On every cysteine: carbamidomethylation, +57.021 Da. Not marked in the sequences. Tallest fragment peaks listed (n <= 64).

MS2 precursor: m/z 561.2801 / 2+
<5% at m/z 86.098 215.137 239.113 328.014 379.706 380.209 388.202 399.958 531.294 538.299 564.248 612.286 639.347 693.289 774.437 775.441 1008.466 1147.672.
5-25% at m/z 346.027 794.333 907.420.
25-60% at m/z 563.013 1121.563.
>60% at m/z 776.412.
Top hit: LTLTECQEK
Reliability: 0.90
Competing matches: none close
Modified residues: only the fixed ones; Formula: C46H80N12O18S; Calculated mass: 1120.5434 Da; Mass error: +2.0 ppm; Order taken from the database: C6-K9
Assigned peaks: 86.098 [immonium L/I] | 215.137 [b(2)] | 564.248 [y(4)] | 693.289 [y(5)] | 794.333 [y(6)] | 907.420 [y(7)] | 1008.466 [y(8)]

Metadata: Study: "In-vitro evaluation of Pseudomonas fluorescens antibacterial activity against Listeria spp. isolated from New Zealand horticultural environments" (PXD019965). organism=Pseudomonas fluorescens. Sample details: material: cells; medium: BHI broth; time: 24 h growth; extract: whole-cell lysate, tryptic digest. The proteins had been digested by trypsin. Source instrument: TripleTOF 6600.